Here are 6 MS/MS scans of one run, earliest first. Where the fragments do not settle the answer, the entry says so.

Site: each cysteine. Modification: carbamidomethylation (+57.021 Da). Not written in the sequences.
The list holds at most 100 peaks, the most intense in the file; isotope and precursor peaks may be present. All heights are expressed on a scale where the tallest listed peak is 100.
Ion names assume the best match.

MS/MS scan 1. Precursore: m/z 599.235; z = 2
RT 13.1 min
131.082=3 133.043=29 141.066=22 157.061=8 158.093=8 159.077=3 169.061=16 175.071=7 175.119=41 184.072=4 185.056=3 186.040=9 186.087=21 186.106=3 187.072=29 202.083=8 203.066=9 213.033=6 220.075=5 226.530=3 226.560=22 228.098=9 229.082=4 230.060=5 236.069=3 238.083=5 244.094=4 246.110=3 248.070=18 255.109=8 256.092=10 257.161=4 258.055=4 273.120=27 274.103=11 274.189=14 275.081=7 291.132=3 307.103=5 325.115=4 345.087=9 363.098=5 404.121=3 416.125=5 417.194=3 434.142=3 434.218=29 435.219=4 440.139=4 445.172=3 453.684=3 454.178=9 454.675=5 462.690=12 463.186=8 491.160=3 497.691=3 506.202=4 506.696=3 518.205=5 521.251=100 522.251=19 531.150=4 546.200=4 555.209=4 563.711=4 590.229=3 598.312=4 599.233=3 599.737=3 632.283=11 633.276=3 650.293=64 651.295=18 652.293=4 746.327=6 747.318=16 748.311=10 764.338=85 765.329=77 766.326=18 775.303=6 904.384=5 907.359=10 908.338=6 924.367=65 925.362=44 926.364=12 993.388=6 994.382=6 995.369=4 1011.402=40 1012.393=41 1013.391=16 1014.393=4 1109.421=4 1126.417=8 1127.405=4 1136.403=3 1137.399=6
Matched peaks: no ion series assigned
Peptide: no reliable match

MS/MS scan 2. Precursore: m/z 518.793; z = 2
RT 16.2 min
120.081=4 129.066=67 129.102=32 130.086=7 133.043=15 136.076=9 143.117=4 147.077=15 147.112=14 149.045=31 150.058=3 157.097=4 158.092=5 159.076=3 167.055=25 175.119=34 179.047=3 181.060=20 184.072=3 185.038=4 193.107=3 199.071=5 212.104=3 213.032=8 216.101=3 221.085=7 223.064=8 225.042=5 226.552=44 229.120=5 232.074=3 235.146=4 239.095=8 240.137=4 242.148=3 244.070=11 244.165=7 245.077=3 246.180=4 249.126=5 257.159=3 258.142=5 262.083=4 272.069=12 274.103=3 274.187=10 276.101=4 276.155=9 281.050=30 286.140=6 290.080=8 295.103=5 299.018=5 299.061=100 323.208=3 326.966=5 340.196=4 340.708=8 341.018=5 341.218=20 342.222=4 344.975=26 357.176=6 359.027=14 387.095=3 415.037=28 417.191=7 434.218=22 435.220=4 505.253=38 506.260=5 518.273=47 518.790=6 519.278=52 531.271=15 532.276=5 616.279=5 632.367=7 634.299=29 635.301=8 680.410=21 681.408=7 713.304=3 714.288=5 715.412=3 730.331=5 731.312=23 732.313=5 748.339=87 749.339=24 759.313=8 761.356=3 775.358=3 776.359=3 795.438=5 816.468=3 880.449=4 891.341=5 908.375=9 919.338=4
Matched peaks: 129.07 (b2); 129.10 (y1-H2O); 680.41 (y6); 341.22 (y3); 147.11 (y1); 340.71 (y6 2+); 244.17 (y2); 681.41 (y6 isotope); 130.09 (y1-NH3); 357.18 (b4); 518.79 (precursor 2+); 795.44 (y7); 342.22 (y3 isotope); 242.15 (b3); 323.21 (y3-H2O)
Peptide: AGLDPNKPPK
P(correct): 0.85
Order not fixed by the main ion series: A1-G2, P5-K7

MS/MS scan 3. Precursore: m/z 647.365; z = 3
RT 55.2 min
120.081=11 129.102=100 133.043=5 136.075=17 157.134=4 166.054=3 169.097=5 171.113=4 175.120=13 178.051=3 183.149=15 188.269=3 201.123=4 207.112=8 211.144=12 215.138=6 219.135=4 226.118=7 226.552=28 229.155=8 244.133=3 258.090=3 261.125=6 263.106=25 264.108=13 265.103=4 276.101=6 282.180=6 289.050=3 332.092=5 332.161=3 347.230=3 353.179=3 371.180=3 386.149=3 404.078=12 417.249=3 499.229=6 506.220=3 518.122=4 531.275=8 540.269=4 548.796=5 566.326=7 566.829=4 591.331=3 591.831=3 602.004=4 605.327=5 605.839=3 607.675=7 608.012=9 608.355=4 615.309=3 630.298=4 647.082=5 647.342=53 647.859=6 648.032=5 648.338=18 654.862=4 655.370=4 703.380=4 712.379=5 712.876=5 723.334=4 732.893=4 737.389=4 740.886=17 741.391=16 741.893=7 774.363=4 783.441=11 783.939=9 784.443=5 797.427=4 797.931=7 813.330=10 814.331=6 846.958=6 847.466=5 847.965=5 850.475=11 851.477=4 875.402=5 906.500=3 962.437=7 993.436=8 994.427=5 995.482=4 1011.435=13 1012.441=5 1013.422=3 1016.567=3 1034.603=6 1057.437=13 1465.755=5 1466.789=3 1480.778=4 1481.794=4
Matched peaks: no ion series assigned
Peptide: none found

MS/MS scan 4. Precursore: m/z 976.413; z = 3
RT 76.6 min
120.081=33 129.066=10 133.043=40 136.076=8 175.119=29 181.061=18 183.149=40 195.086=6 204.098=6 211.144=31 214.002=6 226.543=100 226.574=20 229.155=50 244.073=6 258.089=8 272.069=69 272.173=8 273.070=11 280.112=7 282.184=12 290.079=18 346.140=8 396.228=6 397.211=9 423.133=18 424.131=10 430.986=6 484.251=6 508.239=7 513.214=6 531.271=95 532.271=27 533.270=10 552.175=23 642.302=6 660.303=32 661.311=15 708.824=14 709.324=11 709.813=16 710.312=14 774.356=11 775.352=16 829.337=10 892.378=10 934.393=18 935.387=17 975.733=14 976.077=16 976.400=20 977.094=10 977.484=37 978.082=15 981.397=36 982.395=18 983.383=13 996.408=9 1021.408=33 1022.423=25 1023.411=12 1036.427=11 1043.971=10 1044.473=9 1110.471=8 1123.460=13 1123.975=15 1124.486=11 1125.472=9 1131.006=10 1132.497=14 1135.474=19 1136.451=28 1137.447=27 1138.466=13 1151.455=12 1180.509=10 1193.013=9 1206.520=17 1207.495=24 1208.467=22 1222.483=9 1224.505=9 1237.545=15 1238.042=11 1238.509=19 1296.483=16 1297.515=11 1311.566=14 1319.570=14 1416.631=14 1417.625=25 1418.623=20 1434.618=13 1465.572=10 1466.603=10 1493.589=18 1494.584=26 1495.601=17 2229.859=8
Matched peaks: no ion series assigned
Peptide: no confident match

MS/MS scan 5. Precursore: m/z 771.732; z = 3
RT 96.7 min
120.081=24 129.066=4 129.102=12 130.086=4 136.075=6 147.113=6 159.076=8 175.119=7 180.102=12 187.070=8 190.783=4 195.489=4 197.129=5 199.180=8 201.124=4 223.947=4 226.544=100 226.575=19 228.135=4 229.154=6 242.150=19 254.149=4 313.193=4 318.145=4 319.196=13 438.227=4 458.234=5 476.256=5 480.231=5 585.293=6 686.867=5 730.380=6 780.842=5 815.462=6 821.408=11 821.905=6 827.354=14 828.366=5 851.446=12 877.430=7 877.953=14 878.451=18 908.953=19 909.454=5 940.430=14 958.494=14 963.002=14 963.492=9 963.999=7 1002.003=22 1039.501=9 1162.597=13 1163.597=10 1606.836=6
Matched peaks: 120.08 (immonium F); 242.15 (b3); 878.45 (y15 2+ isotope); 877.95 (y15 2+); 963.00 (y17 2+); 1162.60 (y10); 319.20 (y3); 129.10 (y1-H2O); 821.41 (y14 2+); 1163.60 (y10 isotope); 147.11 (y1); 821.91 (y14 2+ isotope); 130.09 (y1-NH3); 129.07 (b2); 201.12 (y2-NH3); 318.15 (int(LM[Oxidation]G))
Peptide: GALM[Oxidation]GILNIDHPDIEEFITAK
P(correct): 0.90
Protein match: Vitamin B12-dependent ribonucleotide reductase (CBS1_01785, A0ABX5QQ49)
Location: 218-238
Order not fixed by the main ion series: G1-A2, G5-I6, N8-H11, P12-I18, T19-A20

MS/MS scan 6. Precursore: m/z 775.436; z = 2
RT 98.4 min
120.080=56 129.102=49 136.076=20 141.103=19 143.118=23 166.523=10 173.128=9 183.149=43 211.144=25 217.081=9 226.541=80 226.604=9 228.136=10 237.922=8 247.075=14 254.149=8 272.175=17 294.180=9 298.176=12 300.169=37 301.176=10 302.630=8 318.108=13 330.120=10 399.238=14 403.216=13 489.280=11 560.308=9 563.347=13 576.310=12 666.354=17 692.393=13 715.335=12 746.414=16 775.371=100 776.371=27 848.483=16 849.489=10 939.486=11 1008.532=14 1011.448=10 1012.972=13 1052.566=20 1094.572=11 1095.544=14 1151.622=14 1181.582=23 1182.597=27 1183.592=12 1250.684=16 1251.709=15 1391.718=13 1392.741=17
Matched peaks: 129.10 (y1-H2O); 300.17 (b2); 1052.57 (y9); 136.08 (immonium Y); 272.18 (a2); 1250.68 (y11); 1151.62 (y10); 399.24 (b3); 576.31 (y10 2+); 939.49 (y8); 301.18 (b2 isotope)
Peptide: LWVVINTLYDSVK
P(correct): 0.75

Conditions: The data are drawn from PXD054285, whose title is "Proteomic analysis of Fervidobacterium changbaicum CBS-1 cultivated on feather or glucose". Organism of origin: Fervidobacterium changbaicum. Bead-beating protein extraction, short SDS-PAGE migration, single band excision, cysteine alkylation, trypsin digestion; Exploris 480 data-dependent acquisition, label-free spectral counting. The sample: strain: CBS-1; genome: CP026721. The digest was prepared with trypsin. Instrument: Orbitrap Exploris 480.